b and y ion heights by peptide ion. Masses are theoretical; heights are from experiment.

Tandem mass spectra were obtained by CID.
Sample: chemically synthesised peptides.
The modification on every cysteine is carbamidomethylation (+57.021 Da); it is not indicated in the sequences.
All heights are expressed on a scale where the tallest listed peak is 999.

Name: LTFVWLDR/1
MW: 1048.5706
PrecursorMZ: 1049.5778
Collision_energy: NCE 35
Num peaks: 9
403.230 139 y3
461.276 209 b4
589.309 325 y4
647.355 999 b5
688.378 418 y5
760.439 627 b6
835.446 604 y6
875.466 325 b7
936.494 93 y7

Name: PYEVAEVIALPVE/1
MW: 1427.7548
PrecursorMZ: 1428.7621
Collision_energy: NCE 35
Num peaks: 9
489.234 20 b4
560.271 20 b5
689.314 30 b6
740.455 20 y7
788.383 130 b7
901.467 130 b8
972.504 719 b9
1085.588 999 b10
1281.709 60 b12

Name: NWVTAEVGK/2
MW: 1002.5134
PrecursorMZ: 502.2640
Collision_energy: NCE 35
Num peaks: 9
204.134 20 y2
301.130 420 b2
303.203 40 y3
400.198 210 b3
432.245 30 y4
445.243 60 y8++
604.330 410 y6
703.398 999 y7
800.394 20 b7

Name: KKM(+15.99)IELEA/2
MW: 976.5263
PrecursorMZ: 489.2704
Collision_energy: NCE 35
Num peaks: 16
219.098 80 y2
257.197 20 b2
323.683 20 b5++
332.182 60 y3
380.225 90 b6++
404.233 190 b3
425.223 40 y7++
444.747 999 b7++
461.224 240 y4
517.317 70 b4
574.308 30 y5
646.359 170 b5
721.344 20 y6
759.443 290 b6
849.439 60 y7
888.486 40 b7

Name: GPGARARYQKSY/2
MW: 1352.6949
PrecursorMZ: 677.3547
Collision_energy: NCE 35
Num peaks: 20
269.113 42 y2
283.140 42 b4
333.693 21 b7++
397.208 170 y3
422.719 42 y6++
439.241 85 b5
458.238 21 y7++
479.254 85 b9++
525.267 149 y4
543.302 999 b10++
571.807 42 y9++
586.818 149 b11++
600.318 85 y10++
648.844 191 y11++
666.379 106 b7
688.330 42 y5
829.443 64 b8
844.431 85 y6
915.468 213 y7
957.501 42 b9

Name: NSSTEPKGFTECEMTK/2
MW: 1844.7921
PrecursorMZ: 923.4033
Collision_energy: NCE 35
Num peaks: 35
379.201 40 y3
401.190 10 b8++
474.725 20 b9++
508.244 30 y4
519.205 70 b5
525.249 30 b10++
589.770 10 b11++
615.778 20 y10++
664.305 230 y11++
668.274 140 y5
669.785 50 b12++
728.826 20 y12++
734.306 60 b13++
744.352 30 b7
779.350 80 y13++
797.317 40 y6
799.827 50 b14++
801.374 50 b8
822.866 330 y14++
850.351 50 b15++
866.382 110 y15++
898.365 160 y7
948.442 60 b9
1045.433 70 y8
1049.490 20 b10
1102.454 410 y9
1178.532 60 b11
1230.549 50 y10
1327.602 999 y11
1338.563 20 b12
1456.645 40 y12
1467.606 70 b13
1557.692 30 y13
1598.646 60 b14
1699.694 40 b15

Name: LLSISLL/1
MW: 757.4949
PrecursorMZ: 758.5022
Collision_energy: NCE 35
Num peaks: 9
227.175 42 b2
314.207 125 b3
332.218 42 y3
427.292 229 b4
445.302 83 y4
514.324 479 b5
532.334 229 y5
627.408 999 b6
645.418 21 y6

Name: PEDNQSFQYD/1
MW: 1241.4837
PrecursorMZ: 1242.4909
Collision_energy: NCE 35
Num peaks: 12
425.167 20 y3
456.173 70 b4
584.231 370 b5
659.267 20 y5
671.263 120 b6
787.326 50 y6
818.332 240 b7
901.369 80 y7
946.390 460 b8
1016.396 60 y8
1109.453 999 b9
1145.438 50 y9

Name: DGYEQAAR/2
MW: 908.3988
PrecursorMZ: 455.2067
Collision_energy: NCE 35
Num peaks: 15
173.056 30 b2
175.119 190 y1
246.156 320 y2
287.651 50 y5++
317.193 470 y3
336.119 440 b3
369.182 519 y6++
397.693 90 y7++
445.252 619 y4
465.162 140 b4
574.294 999 y5
593.220 130 b5
664.257 120 b6
735.294 130 b7
737.358 110 y6

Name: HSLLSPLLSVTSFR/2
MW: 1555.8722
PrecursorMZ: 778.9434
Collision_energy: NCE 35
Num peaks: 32
225.098 60 b2
338.182 150 b3
405.229 30 y7++
409.219 40 y3
431.263 10 b8++
451.266 220 b4
510.267 90 y4
538.298 270 b5
553.814 20 y10++
574.837 10 b11++
609.336 40 y5
610.356 20 y11++
618.353 20 b12++
635.351 30 b6
666.898 20 y12++
691.888 20 b13++
696.367 190 y6
710.414 80 y13++
748.435 130 b7
809.452 80 y7
861.519 80 b8
922.536 30 y8
948.551 40 b9
1019.588 999 y9
1047.620 270 b10
1106.620 819 y10
1148.667 10 b11
1219.704 579 y11
1235.699 10 b12
1332.789 250 y12
1382.768 20 b13
1419.821 130 y13

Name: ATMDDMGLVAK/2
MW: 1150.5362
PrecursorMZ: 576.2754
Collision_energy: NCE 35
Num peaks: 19
173.092 82 b2
218.150 144 y2
317.218 206 y3
419.159 82 b4
424.713 31 y8++
430.302 62 y4
487.324 268 y5
490.233 999 y9++
534.186 103 b5
540.757 237 y10++
618.364 175 y6
665.227 72 b6
722.248 31 b7
733.391 309 y7
835.332 124 b8
848.418 608 y8
934.401 155 b9
979.459 814 y9
1005.438 237 b10

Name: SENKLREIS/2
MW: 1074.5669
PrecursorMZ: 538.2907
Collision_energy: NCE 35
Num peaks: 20
217.082 110 b2
219.134 30 y2
286.656 20 b5++
331.125 30 b3
348.177 20 y3
364.706 30 b6++
373.232 30 y6++
429.227 180 b7++
430.253 529 y7++
459.220 60 b4
485.769 999 b8++
494.775 100 y8++
504.278 140 y4
572.304 50 b5
617.362 250 y5
728.405 80 b6
745.457 70 y6
857.448 90 b7
859.500 90 y7
970.532 30 b8

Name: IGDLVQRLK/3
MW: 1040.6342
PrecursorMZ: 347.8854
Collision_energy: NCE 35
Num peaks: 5
171.113 10 b2
378.758 50 y6++
416.298 90 y3
436.272 90 y7++
464.782 999 y8++